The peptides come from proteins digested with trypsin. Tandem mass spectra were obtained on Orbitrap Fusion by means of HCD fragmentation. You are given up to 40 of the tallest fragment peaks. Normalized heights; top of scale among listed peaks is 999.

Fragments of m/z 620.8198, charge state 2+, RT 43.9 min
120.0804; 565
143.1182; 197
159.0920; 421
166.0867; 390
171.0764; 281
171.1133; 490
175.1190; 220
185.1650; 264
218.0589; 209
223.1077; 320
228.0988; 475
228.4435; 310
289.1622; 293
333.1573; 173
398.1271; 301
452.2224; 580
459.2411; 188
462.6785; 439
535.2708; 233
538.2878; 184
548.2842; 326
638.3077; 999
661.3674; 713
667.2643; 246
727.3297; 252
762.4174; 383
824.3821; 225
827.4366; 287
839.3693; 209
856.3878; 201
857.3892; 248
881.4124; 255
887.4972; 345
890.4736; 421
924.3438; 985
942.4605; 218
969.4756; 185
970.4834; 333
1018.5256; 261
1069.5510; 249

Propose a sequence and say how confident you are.
REYVLTQQGF
Estimated confidence: 0.99
Competing matches: none

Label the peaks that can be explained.
120.0804 -> immonium F; 166.0867 -> y1; 223.1077 -> y2; 333.1573 -> y3-H2O; 548.2842 -> b4; 661.3674 -> b5; 762.4174 -> b6; 890.4736 -> b7; 1018.5256 -> b8

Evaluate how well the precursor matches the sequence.
Calculated m/z 620.8197 implies an error of +0.2 ppm.

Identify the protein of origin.
Protein-glutamine gamma-glutamyltransferase 2 (Tgm2, Q9WVJ6), residues 157 to 166.

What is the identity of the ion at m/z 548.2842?
m/z 548.2842 represents b4, namely the first 4 residues (REYV), charge 1+.

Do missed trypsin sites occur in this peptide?
1 skipped, after R1.